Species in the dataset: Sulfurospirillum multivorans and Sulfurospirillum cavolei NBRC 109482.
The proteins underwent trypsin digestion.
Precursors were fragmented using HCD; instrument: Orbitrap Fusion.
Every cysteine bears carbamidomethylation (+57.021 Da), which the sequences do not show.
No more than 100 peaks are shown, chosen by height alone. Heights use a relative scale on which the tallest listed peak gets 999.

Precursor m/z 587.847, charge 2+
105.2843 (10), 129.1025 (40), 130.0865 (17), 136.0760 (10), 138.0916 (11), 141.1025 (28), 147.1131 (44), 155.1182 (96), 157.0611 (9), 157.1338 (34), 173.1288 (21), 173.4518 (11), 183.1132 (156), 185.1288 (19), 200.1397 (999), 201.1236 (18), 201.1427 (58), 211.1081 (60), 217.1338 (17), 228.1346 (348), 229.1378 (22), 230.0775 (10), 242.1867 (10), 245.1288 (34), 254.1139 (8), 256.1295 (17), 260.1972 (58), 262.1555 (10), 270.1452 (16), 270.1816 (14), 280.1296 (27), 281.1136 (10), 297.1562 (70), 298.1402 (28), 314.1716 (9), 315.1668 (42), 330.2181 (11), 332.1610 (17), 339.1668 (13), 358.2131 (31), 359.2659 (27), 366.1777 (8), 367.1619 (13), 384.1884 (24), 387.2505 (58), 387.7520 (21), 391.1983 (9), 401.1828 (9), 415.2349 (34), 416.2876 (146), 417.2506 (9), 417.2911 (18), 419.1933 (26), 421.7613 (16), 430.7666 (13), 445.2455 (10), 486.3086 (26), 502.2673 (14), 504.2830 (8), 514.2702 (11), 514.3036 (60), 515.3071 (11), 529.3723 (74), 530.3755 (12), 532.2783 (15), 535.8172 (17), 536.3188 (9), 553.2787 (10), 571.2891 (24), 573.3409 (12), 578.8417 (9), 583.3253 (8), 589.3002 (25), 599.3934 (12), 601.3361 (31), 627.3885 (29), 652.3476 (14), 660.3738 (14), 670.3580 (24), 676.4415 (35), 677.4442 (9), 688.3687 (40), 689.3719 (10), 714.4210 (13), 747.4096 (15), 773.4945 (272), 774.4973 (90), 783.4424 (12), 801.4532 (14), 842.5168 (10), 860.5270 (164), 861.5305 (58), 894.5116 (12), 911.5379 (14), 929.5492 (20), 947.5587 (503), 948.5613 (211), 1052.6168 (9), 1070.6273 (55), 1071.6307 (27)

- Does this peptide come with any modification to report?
  None.

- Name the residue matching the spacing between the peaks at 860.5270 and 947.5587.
  A residue mass of 87.0320, that of serine (S), matches the observed gap of 87.0317.

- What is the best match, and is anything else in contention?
  NLSSPFIGVLK
Match confidence: 0.99
Also possible: -

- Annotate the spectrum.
  129.1025 (y1-18); 130.0865 (y1-17); 147.1131 (y1); 173.1288 (int. LS-28); 183.1132 (int. LS-18); 200.1397 (a2); 201.1236 (int. LS); 201.1427 (a2 13C); 211.1081 (b2-17); 217.1338 (int. PF-28); 228.1346 (b2); 229.1378 (b2 13C); 242.1867 (y2-18); 245.1288 (int. PF); 260.1972 (y2); 270.1816 (int. IGV); 297.1562 (b3-18); 298.1402 (b3-17); 315.1668 (b3); 332.1610 (int. SPF); 358.2131 (int. PFI); 359.2659 (y3); 384.1884 (b4-18); 387.2505 (y7^2); 387.7520 (y7^2 13C); 415.2349 (int. PFIG); 416.2876 (y4); 417.2506 (int. FIGV); 417.2911 (y4 13C); 419.1933 (int. SSPF); 421.7613 (y8-18^2); 430.7666 (y8^2); 445.2455 (int. SPFI); 514.3036 (int. PFIGV); 515.3071 (int. PFIGV 13C); 529.3723 (y5); 530.3755 (y5 13C); 578.8417 (p-18^2); 627.3885 (int. PFIGVL); 676.4415 (y6); 677.4442 (y6 13C); 773.4945 (y7); 774.4973 (y7 13C); 842.5168 (y8-18); 860.5270 (y8); 861.5305 (y8 13C); 929.5492 (y9-18); 947.5587 (y9); 948.5613 (y9 13C)

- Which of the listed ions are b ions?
  b2 and b3.

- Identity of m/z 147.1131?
  m/z 147.1131 is due to y1, that is, the last residue (K), charge 1+.